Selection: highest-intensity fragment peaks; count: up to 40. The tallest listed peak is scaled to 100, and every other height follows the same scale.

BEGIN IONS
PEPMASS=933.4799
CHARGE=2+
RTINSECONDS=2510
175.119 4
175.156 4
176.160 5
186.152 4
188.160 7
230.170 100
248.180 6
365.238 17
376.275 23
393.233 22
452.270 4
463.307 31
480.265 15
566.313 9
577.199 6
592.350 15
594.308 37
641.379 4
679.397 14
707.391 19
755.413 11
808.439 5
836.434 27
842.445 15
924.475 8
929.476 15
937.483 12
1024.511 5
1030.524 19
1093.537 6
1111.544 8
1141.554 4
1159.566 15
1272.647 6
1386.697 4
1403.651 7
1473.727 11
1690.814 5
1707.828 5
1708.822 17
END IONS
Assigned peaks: 376.275 -> y1; 463.307 -> y2; 592.350 -> y3; 755.413 -> y4; 842.445 -> y5; 929.476 -> y6; 1030.524 -> y7; 1159.566 -> y8; 1272.647 -> y9; 1386.697 -> y10; 1473.727 -> y11; 393.233 -> b1; 480.265 -> b2; 594.308 -> b3; 707.391 -> b4; 836.434 -> b5; 937.483 -> b6; 1024.511 -> b7; 1111.544 -> b8; 1403.651 -> b10; 1141.554 -> y8-H2O; 1093.537 -> b8-H2O; 365.238 -> a1; 452.270 -> a2; 566.313 -> a3; 679.397 -> a4; 808.439 -> a5; 924.475 -> parent-H2O²⁺; 230.170 -> intact tag
Proposed peptide: [+229.1629]-YSNIETSSYESK[+229.1629] - high
PTMs: a TMT 6/10/11-plex tag on the N-terminus and a TMT 6/10/11-plex tag on K12
Elemental formula: C76[13C]8H130N16[15N]2O29
Monoisotopic mass: 1864.9460 Da
Mass error: -0.4 ppm
Share of listed intensity explained: 88%
Protein match: CAP, isoform AC (CAP, A0A6M3QH40)
Position in protein: 1205-1216
Organism: Drosophila melanogaster

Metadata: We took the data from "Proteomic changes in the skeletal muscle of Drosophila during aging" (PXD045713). The sample was obtained from Drosophila melanogaster. Peptides were generated by digestion with trypsin. The instrument was Orbitrap Fusion, and the fragmentation method was HCD.